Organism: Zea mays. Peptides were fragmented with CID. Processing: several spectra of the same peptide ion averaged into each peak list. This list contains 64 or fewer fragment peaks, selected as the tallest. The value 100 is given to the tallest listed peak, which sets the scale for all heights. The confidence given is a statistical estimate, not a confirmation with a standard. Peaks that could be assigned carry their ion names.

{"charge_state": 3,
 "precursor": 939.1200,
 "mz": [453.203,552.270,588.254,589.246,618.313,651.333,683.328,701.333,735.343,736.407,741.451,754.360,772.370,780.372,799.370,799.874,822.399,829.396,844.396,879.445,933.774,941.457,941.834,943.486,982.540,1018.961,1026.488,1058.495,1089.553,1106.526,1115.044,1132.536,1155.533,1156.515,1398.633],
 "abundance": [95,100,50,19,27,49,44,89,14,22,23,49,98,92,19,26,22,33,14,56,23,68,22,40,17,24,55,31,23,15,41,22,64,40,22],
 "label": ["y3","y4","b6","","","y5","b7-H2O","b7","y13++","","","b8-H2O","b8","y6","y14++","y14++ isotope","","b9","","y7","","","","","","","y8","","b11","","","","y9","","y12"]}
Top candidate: SVDSAQLAGLFEQAGSVEM[+15.9949]VEVVYDR 0.99
Mods: oxidation on M19 | Formula: C121H191N31O44S | Intensity explained: 68% | Backbone bonds with an ion: 15 of 25 | Order taken from the database: S1-Q6, L10-F11, G15-V17, Y24-R26